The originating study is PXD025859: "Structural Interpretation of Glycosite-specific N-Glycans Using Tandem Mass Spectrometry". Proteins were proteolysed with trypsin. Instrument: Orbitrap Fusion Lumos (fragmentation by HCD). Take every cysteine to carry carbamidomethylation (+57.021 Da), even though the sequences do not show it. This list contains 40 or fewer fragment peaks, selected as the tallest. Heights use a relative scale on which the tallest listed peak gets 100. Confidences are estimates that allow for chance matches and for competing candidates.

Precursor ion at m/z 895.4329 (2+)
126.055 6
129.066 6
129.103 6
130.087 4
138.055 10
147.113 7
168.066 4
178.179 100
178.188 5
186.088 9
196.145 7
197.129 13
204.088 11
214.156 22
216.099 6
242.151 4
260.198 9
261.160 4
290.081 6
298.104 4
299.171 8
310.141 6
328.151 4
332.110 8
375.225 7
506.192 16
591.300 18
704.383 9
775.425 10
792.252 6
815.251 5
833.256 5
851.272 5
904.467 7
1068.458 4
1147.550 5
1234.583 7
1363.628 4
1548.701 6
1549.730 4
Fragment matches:
147.113	y1+ +K
260.198	y2+ +L
375.225	y3+ +D
591.300	y5+ +SE
704.383	y6+ +I
775.425	y7+ +A
904.467	y8+ +E
1147.550	y10+ +NE
1234.583	y11+ +S
1363.628	y12+ +E
1548.701	y14+ +GQ
242.151	b2+ +QI
299.171	b3+ +G
129.103	y1-H2O+
130.087	y1-NH3+
1068.458	b10-H2O+
214.156	a2+
332.110	internal SED
Sequence: QIGQESNEEAISEDLK (confidence 99%)
Explained intensity: 38%; Backbone bonds with an ion: 12 of 15; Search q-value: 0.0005; Specificity: one end was not made by the enzyme; Residues whose order the peaks leave open: Q1-I2, N7-E8, S12-E13